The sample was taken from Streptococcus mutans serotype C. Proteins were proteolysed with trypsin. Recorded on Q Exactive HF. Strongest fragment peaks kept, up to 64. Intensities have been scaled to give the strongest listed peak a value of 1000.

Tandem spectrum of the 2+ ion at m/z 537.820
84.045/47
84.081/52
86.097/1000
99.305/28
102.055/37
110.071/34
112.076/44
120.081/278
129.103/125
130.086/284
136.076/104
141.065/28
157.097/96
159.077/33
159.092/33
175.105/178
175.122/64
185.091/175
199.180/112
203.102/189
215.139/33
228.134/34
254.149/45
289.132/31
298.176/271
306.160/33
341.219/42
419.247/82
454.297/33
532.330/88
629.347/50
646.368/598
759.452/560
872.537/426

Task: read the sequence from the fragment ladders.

Precursor: m/z 537.820; charge: 2+; neutral mass: 1073.625 Da.

y-ion ladder, read starting at the C-terminus, from H2O plus a proton (19.018):
y1 175.122: +156.104 = R
y2 306.160: +131.038 = M
y3 419.247: +113.087 = L/I
y4 532.330: +113.083 = L/I
y5 646.368: +114.038 = N
y6 759.452: +113.084 = L/I
y7 872.537: +113.085 = L/I
Whole peptide (MH+) minus the last y ion: 202.10 = tentatively A + M, or T + T, order unknown

What the steps support is <202.10>LLNLLMR; they leave the rest open. Mass does not tell L from I, so L stands for either.

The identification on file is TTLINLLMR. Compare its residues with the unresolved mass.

202.10: TT, 202.095 by calculation
Whole peptide: calculated 1073.627 Da, measured 1073.625.

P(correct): 0.99
Ions assigned: immonium L/I = 86.097 | a(2) = 175.105 | y(1) = 175.122 | b(2)-H2O = 185.091 | b(2) = 203.102 | int TL = 215.139 | int IN = 228.134 | y(2)-NH3 = 289.132 | b(3)-H2O = 298.176 | y(2) = 306.160 | int LIN = 341.219 | y(3) = 419.247 | y(4) = 532.330 | y(5)-NH3 = 629.347 | y(5) = 646.368 | y(6) = 759.452 | y(7) = 872.537